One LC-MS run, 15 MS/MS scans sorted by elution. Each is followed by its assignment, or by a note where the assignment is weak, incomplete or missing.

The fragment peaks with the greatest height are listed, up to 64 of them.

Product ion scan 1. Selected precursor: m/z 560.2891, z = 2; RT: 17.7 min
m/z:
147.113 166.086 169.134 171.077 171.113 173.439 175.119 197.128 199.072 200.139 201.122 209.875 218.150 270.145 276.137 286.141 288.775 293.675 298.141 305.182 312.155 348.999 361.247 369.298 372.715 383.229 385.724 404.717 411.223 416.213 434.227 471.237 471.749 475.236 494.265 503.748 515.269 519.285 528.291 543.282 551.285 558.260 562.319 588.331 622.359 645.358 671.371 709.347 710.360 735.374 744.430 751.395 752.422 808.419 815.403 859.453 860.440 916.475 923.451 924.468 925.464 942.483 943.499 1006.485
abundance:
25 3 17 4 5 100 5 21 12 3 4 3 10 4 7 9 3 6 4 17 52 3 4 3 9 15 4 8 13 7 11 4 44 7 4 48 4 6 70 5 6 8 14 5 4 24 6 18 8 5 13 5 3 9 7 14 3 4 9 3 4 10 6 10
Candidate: no confident match

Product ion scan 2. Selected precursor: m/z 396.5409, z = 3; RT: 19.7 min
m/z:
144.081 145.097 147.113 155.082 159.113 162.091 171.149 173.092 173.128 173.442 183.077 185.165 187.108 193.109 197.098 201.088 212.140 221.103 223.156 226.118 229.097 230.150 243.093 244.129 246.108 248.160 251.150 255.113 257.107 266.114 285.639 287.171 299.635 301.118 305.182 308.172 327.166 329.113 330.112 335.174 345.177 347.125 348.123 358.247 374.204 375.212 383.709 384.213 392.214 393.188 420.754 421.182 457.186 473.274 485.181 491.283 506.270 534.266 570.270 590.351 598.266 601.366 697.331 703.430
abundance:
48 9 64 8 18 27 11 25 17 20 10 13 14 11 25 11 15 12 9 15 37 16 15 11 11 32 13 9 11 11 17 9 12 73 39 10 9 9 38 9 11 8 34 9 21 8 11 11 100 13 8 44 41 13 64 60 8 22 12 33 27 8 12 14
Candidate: (ac)-SSMHLVVSGTK
How sure: highly likely, 85%
Backbone bonds with an ion: 8 of 10
From protein: Polyribonucleotide nucleotidyltransferase (pnp, Q18BI4)
Order not shown by the fragments: S1-M3
Identified fragments:
  147.113 y1+
  159.113 int. VS-CO
  187.108 int. VS
  223.156 int. HL-CO
  226.118 int. VSG-H2O
  230.150 y2-H2O+
  243.093 b4++
  244.129 int. VSG
  246.108 int. SGT
  248.160 y2+
  251.150 int. HL
  287.171 y3-H2O+
  299.635 b5++
  305.182 y3+
  330.112 b3-H2O+
  345.177 int. VSGT
  348.123 b3+
  374.204 y4-H2O+
  392.214 y4+
  420.754 y8++
  457.186 a4+
  473.274 y5-H2O+
  485.181 b4+
  491.283 y5+
  570.270 a5+
  590.351 y6+
  598.266 b5+
  697.331 b6+
  703.430 y7+

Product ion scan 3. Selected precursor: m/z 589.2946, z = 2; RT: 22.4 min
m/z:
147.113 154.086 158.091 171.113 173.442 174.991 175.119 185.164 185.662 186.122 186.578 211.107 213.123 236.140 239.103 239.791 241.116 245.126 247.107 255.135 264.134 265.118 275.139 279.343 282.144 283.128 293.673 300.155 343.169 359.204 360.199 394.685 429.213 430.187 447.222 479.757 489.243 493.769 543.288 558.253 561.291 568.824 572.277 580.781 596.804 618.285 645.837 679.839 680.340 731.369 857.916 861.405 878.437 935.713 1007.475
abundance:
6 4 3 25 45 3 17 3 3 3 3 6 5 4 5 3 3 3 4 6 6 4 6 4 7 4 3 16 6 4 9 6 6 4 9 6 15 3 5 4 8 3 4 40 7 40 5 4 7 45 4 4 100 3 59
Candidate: (ac)-KEFIEENAR
How sure: highly likely, 90%
Backbone bonds with an ion: 7 of 8
From protein: DNA gyrase subunit B (gyrB, Q18C89)
Order not shown by the fragments: N7-A8
Identified fragments:
  158.091 y1-NH3+
  171.113 b1+
  175.119 y1+
  245.126 y4++
  282.144 b2-H2O+
  283.128 b2-NH3+
  300.155 b2+
  343.169 y3-NH3+
  360.199 y3+
  429.213 b3-H2O+
  447.222 b3+
  489.243 y4+
  543.288 b4-NH3+
  580.781 p-NH3++
  618.285 y5+
  731.369 y6+
  861.405 y7-NH3+
  878.437 y7+
  1007.475 y8+

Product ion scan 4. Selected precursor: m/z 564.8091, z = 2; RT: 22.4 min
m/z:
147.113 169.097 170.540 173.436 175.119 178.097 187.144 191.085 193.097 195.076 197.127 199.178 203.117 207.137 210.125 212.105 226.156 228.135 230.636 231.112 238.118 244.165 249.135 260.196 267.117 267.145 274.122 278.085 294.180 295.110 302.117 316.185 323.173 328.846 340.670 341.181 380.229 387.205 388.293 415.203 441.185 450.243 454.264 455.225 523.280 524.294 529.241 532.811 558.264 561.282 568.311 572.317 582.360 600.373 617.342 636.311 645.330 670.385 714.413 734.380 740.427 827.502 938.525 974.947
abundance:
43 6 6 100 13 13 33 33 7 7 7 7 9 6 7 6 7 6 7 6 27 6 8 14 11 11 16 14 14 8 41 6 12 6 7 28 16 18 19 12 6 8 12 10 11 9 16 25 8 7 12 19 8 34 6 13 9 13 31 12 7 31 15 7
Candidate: (+26)-M(ox)QINPDKIK
How sure: highly likely, 90%
Backbone bonds with an ion: 6 of 8
From protein: Polyribonucleotide nucleotidyltransferase (pnp, Q18BI4)
Order not shown by the fragments: M1-Q2, P5-D6
Identified fragments:
  147.113 y1+
  238.118 b2-CH4SO+
  260.196 y2+
  274.122 a2+
  302.117 b2+
  341.181 int. PDK
  387.205 a3+
  388.293 y3+
  415.203 b3+
  454.264 int. PDKI
  455.225 int. NPDK
  529.241 b4+
  532.811 p-CH4SO++
  582.360 y5-H2O+
  600.373 y5+
  714.413 y6+
  827.502 y7+
  938.525 y8-NH3+

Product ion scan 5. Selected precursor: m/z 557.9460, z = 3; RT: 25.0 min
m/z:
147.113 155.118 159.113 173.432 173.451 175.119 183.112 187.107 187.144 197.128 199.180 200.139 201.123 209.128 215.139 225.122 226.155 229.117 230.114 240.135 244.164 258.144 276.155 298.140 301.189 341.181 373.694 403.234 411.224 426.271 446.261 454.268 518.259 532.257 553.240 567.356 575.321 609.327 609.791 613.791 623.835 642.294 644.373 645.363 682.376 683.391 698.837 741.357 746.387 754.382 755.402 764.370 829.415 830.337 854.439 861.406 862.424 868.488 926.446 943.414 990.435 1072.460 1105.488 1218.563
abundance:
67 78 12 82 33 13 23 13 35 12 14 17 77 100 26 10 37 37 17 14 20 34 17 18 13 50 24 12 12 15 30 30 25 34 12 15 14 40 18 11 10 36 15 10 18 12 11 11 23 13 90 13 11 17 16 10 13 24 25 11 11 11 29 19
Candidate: (+26)-AKDILDEDHYGLEK
How sure: more likely than not, 80%
Identified fragments:
  147.113 y1+
  201.123 int. DI-CO
  209.128 b2-NH3+
  226.155 b2+
  229.117 int. DI
  258.144 y2-H2O+
  276.155 y2+
  341.181 b3+
  373.694 y6++
  426.271 a4+
  446.261 y4+
  454.268 b4+
  532.257 b9++
  553.240 y9++
  567.356 b5+
  609.327 y5+
  609.791 y10++
  613.791 b10++
  642.294 b11++
  682.376 b6+
  698.837 b12++
  746.387 y6+
  861.406 y7+
  926.446 b8+
  990.435 y8+
  1105.488 y9+
  1218.563 y10+

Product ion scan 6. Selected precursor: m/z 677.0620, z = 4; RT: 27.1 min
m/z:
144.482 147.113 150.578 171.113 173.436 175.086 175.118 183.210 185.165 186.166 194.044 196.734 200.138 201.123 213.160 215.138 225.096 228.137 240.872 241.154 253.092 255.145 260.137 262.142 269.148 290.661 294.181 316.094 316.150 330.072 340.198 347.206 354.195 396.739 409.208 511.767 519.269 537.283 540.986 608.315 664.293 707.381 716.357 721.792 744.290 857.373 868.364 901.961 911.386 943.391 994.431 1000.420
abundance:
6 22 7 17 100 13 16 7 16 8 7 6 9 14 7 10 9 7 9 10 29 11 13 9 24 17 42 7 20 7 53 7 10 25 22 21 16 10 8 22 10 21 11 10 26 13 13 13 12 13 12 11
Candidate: HDGKVAVLSDIQGM(ox)EDHLGDM(diox)DFK
How sure: highly likely, 85%
Backbone bonds with an ion: 12 of 23
From protein: Polyribonucleotide nucleotidyltransferase (pnp, Q18BI4)
Order not shown by the fragments: H1-D2, G3-V5, S9-D10, I11-D16, G19-M21
Identified fragments:
  147.113 y1+
  225.096 a2+
  253.092 b2+
  260.137 b5-H2O++
  294.181 y2+
  316.150 int. LSD
  354.195 b7++
  409.208 y3+
  511.767 b10++
  519.269 b5-H2O+
  537.283 b5+
  608.315 b6+
  707.381 b7+
  744.290 y6+
  857.373 y7+
  911.386 y16-CH4SO++
  943.391 y16++
  994.431 y8+

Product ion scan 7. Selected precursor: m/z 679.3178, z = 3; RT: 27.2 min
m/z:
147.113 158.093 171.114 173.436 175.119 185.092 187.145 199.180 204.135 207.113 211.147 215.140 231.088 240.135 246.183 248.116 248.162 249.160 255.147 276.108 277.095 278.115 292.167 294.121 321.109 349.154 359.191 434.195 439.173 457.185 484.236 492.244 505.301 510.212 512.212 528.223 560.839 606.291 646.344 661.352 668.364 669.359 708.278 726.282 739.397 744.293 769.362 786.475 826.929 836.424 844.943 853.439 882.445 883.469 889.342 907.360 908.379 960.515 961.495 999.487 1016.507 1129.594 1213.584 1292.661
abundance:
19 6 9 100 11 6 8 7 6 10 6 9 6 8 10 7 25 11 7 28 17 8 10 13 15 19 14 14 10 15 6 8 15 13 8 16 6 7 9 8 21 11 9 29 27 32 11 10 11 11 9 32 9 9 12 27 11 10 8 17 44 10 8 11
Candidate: (ac)-NHYASEYIYNAYKETK
How sure: highly likely, 90%
Backbone bonds with an ion: 12 of 15
From protein: Aldehyde-alcohol dehydrogenase (adhE1, Q184F6)
Order not shown by the fragments: N1-H2, S5-E6, K13-E14
Identified fragments:
  147.113 y1+
  248.162 y2+
  276.108 b2-H2O+
  277.095 b2-NH3+
  278.115 int. YN
  292.167 int. YK
  294.121 b2+
  349.154 int. YNA
  359.191 y3-H2O+
  439.173 b3-H2O+
  457.185 b3+
  492.244 int. AYKE
  505.301 y4+
  510.212 b4-H2O+
  512.212 int. YNAY
  528.223 b4+
  668.364 y5+
  726.282 b6-H2O+
  739.397 y6+
  744.293 b6+
  836.424 y7-NH3+
  853.439 y7+
  889.342 b7-H2O+
  907.360 b7+
  999.487 y8-NH3+
  1016.507 y8+
  1129.594 y9+
  1292.661 y10+

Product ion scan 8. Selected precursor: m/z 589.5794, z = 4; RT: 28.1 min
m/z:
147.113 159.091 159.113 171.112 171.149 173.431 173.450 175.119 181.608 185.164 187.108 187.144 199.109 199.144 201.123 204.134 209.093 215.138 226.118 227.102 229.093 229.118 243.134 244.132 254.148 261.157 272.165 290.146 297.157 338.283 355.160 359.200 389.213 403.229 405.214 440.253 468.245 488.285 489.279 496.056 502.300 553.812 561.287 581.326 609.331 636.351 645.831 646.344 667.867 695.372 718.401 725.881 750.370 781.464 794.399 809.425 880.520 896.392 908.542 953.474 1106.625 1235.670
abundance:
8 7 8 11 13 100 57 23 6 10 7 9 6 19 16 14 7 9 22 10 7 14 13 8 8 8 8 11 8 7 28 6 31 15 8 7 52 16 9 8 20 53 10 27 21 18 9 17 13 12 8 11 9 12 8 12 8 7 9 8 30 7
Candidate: (+26)-AQELINNIVVEPEVGKTYKGK
How sure: highly likely, 90%
Backbone bonds with an ion: 13 of 20
From protein: Polyribonucleotide nucleotidyltransferase (pnp, Q18BI4)
Order not shown by the fragments: A1-Q2, I8-V9, P12-E13, G15-K19
Identified fragments:
  147.113 y1+
  187.108 y2-NH3+
  204.134 y2+
  209.093 b2-NH3+
  226.118 b2+
  261.157 y7+++
  355.160 b3+
  440.253 a4+
  468.245 b4+
  553.812 y10++
  581.326 b5+
  609.331 y11-H2O++
  667.867 y12++
  695.372 b6+
  781.464 y7+
  809.425 b7+
  880.520 y8+
  1106.625 y10+
  1235.670 y11+

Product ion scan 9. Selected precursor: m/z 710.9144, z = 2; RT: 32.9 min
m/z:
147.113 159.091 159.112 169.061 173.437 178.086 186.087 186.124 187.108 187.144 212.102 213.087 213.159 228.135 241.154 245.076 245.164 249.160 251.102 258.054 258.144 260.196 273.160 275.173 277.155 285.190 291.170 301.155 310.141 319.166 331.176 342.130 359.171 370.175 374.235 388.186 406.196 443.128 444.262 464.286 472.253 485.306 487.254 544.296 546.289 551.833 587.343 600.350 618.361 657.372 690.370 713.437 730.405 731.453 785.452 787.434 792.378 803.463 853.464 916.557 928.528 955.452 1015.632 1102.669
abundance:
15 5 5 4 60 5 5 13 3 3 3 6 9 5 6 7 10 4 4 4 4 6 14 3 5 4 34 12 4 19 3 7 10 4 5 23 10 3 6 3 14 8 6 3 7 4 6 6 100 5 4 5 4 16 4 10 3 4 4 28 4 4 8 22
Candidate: (ac)-LYSVGKIPGGFLK
How sure: highly likely, 85%
Backbone bonds with an ion: 8 of 12
From protein: Polyribonucleotide nucleotidyltransferase (pnp, Q18BI4)
Order not shown by the fragments: L1-Y2, G5-K6, P8-G9, G10-F11
Identified fragments:
  147.113 y1+
  159.112 int. SV-CO
  186.124 int. GK
  187.108 int. SV
  212.102 int. PGG
  251.102 int. YS
  260.196 y2+
  285.190 int. VGK
  291.170 a2+
  301.155 b2-H2O+
  319.166 b2+
  359.171 int. PGGF
  388.186 b3-H2O+
  406.196 b3+
  464.286 y4+
  472.253 int. PGGFL
  487.254 b4-H2O+
  551.833 y11++
  618.361 y6+
  690.370 b6+
  731.453 y7+
  785.452 b7-H2O+
  803.463 b7+
  916.557 y9+
  1015.632 y10+
  1102.669 y11+

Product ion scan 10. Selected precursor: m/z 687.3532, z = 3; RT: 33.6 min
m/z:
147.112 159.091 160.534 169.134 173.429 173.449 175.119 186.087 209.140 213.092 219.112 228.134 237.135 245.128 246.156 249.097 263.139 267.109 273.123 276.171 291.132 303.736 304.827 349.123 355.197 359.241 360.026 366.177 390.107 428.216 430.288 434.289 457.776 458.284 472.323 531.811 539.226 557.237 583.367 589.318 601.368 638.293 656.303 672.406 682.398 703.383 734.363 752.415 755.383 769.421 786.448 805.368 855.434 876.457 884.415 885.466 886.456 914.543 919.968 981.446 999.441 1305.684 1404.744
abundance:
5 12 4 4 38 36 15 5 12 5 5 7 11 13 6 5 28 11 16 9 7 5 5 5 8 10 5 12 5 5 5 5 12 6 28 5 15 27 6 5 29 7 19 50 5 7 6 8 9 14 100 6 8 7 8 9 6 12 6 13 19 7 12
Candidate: (ac)-TFEHVVEDFKNAEILAR
How sure: highly likely, 90%
Backbone bonds with an ion: 14 of 16
From protein: Ribonuclease R (rnr, Q185A2)
Order not shown by the fragments: T1-F2, E3-H4
Identified fragments:
  175.119 y1+
  186.087 int. NA
  209.140 int. HV-CO
  237.135 int. HV
  246.156 y2+
  249.097 int. EH-H2O
  263.139 a2+
  267.109 int. EH
  273.123 b2-H2O+
  276.171 int. FK
  291.132 b2+
  359.241 y3+
  366.177 int. EHV
  428.216 int. NAEI
  457.776 y8++
  472.323 y4+
  539.226 b4-H2O+
  557.237 b4+
  601.368 y5+
  638.293 b5-H2O+
  656.303 b5+
  672.406 y6+
  752.415 y13++
  755.383 b6+
  769.421 y7-NH3+
  786.448 y7+
  876.457 y15-H2O++
  884.415 b7+
  885.466 y15++
  914.543 y8+
  981.446 b8-H2O+
  999.441 b8+
  1305.684 y11+
  1404.744 y12+

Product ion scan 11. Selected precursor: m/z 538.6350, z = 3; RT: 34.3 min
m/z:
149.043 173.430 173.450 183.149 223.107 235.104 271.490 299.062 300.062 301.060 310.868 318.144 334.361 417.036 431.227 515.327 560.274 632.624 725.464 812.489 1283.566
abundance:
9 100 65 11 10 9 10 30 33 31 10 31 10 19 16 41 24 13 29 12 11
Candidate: (+26)-AGYIEIESPIILNR
How sure: about even, 40%
Identified fragments:
  318.144 b3+
  431.227 b4+
  515.327 y4+
  560.274 b5+
  725.464 y6+
  812.489 y7+

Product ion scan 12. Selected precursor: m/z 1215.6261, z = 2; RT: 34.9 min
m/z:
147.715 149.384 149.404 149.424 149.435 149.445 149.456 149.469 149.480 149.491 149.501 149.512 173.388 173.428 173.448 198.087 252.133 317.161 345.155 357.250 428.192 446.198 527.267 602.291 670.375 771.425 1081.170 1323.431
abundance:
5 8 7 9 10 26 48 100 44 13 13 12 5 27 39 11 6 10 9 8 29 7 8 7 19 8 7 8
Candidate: (+26)-NGFTVGIVDDVTNTSLTPSEPIK
How sure: less likely, 35%
Identified fragments:
  198.087 b2+
  317.161 a3+
  345.155 b3+
  357.250 y3+
  428.192 b4-H2O+
  446.198 b4+
  602.291 b6+
  670.375 y6+
  771.425 y7+

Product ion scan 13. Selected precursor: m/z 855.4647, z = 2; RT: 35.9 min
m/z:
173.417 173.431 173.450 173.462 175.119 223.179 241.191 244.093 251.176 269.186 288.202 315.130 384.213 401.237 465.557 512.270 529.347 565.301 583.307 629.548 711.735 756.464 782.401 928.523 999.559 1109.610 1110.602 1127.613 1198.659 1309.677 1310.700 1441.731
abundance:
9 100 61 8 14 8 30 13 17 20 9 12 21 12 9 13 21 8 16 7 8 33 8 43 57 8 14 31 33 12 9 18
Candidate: (ac)-LLDQAQAGDNIGALLR
How sure: more likely than not, 75%
Identified fragments:
  175.119 y1+
  241.191 a2+
  244.093 int. DQ
  251.176 b2-H2O+
  269.186 b2+
  288.202 y2+
  315.130 int. DQA
  384.213 b3+
  512.270 b4+
  529.347 y5+
  565.301 b5-H2O+
  583.307 b5+
  756.464 y7+
  782.401 b7+
  928.523 y9+
  999.559 y10+
  1109.610 y11-H2O+
  1110.602 y11-NH3+
  1127.613 y11+
  1198.659 y12+
  1309.677 y13-NH3+
  1441.731 y14+

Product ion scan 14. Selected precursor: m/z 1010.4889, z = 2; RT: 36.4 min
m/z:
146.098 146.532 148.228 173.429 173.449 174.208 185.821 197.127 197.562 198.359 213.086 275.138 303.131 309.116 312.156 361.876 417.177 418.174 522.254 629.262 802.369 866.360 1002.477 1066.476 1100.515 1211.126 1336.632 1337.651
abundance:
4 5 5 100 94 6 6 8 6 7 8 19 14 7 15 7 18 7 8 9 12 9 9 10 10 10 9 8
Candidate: (+26)-EFNPDVIISIGGGSAM(ox)DAGK
How sure: about even, 40%
Identified fragments:
  275.138 a2+
  303.131 b2+
  417.177 b3+
  629.262 b5+
  802.369 y10-CH4SO+
  866.360 y10+
  1002.477 y12-CH4SO+
  1066.476 y12+

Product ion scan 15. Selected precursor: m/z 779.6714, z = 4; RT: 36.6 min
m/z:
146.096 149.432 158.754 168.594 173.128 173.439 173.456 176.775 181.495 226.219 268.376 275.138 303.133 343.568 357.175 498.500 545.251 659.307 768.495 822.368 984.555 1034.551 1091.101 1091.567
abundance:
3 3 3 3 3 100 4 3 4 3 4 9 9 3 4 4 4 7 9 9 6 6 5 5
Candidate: (+26)-EFLENYLLTDEGLEAVNKDKPLGAVALK
How sure: about even, 40%
Identified fragments:
  275.138 a2+
  303.133 b2+
  357.175 int. LEN
  545.251 b4+
  659.307 b5+
  768.495 y8+
  822.368 b6+
  1034.551 y20++
  1091.101 y21++

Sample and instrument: Species: Clostridioides difficile 630. RNA-binding proteins of Clostridium difficile strain 630 were captured from cell lysate with biotinylated bait RNAs on streptavidin beads and identified by mass spectrometry. The sample: strain: 630; material: cell lysate; extract: RNA-bait pull-down eluate (streptavidin beads). The peptides come from proteins digested with trypsin. Data were collected with HCD fragmentation on Orbitrap Fusion.